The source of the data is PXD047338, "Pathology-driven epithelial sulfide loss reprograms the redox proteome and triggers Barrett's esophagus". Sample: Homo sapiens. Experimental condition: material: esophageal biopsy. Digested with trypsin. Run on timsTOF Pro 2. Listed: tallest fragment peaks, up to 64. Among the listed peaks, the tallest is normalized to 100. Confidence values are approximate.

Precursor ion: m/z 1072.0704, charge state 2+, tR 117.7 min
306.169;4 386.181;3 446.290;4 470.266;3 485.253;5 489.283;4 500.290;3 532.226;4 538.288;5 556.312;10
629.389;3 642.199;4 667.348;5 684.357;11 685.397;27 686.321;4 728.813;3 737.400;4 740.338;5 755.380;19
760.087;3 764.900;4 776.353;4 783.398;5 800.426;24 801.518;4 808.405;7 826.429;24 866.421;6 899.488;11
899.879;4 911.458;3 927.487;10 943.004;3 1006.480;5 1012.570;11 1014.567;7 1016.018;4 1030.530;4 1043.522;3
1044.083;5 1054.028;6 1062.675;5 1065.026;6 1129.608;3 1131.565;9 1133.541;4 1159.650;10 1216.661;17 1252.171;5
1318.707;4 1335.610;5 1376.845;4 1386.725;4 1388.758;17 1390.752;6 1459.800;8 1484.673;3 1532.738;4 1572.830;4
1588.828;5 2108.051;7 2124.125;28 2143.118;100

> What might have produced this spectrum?
ELLEAQAATGFIVDPVSNLR
Chance of being right: 0.99
Other possibilities: nothing close

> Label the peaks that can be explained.
485.253 b4, 489.283 y4, 538.288 b5-H2O, 684.357 b6, 685.397 y6, 755.380 b7, 783.398 y7-NH3, 800.426 y7, 808.405 b8-H2O, 826.429 b8, 899.488 y8, 927.487 b9, 1012.570 y9, 1131.565 b11, 1159.650 y10, 1216.661 y11, 1388.758 y13, 1459.800 y14

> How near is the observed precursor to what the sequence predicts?
-2.7 ppm, based on a calculated m/z of 1072.0733.

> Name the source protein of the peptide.
Desmoplakin (DSP, P15924), residues 2290 to 2309.